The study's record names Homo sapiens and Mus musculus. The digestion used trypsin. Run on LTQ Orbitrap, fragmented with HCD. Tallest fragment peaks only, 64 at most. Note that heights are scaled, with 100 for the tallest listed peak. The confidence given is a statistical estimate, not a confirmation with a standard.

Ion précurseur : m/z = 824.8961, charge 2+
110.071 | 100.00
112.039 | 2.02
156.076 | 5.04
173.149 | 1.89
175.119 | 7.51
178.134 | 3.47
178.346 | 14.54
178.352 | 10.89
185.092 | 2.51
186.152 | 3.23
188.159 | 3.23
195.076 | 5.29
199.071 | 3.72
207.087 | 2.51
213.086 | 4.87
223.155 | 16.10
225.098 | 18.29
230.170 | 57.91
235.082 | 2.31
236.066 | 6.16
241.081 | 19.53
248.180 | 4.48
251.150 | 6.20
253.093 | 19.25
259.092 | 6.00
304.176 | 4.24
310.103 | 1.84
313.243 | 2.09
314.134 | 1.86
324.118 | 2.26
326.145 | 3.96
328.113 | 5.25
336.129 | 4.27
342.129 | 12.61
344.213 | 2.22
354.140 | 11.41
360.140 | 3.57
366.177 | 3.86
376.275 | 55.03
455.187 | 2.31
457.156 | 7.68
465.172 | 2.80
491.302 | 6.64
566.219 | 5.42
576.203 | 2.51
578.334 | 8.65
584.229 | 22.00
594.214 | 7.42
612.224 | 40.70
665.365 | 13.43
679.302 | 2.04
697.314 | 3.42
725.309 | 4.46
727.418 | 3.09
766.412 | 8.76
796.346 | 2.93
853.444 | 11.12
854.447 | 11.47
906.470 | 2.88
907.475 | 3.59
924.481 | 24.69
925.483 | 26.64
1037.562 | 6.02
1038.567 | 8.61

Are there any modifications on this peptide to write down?
Yes, the peptide has acetylation on the N-terminus and a TMT 6/10/11-plex tag on K13.

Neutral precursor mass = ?
A neutral mass of 1647.778 Da follows from (m/z − 1.00728) × 2.

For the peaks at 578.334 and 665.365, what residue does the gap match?
Measured gap 87.031 versus residue mass 87.032: a match to serine (S).

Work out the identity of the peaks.
| m/z | ion |
|---|---|
| 110.071 | imm. H |
| 223.155 | internal HI-CO |
| 225.098 | internal DH-CO |
| 230.170 | intact tag |
| 241.081 | b2-H2O |
| 251.150 | internal HI |
| 253.093 | internal DH |
| 259.092 | b2 |
| 336.129 | internal TDH-H2O |
| 342.129 | b3-H2O |
| 354.140 | internal TDH |
| 360.140 | b3 |
| 366.177 | internal DHI |
| 376.275 | y1 |
| 457.156 | b4-H2O |
| 491.302 | y2 |
| 578.334 | y3 |
| 584.229 | a5 |
| 594.214 | b5-H2O |
| 612.224 | b5 |
| 665.365 | y4 |
| 697.314 | a6 |
| 725.309 | b6 |
| 766.412 | y5 |
| 796.346 | b7 |
| 853.444 | y6 |
| 854.447 | y6 13C |
| 906.470 | y7-H2O |
| 924.481 | y7 |
| 925.483 | y7 13C |
| 1037.562 | y8 |

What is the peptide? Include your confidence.
[Acetyl]-SETDHIASTSSDK[TMT6plex] [0.99]

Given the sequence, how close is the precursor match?
Against the calculated m/z of 824.8968, the error is -0.9 ppm.

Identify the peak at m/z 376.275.
Identity of m/z 376.275: y1 - the last residue (K), charge 1+.

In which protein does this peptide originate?
Coiled-coil domain-containing protein 186 (CCDC186, Q7Z3E2, Homo sapiens), residues 2 to 14.

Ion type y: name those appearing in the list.
y1, y2, y3, y4, y5, y6, y7 and y8.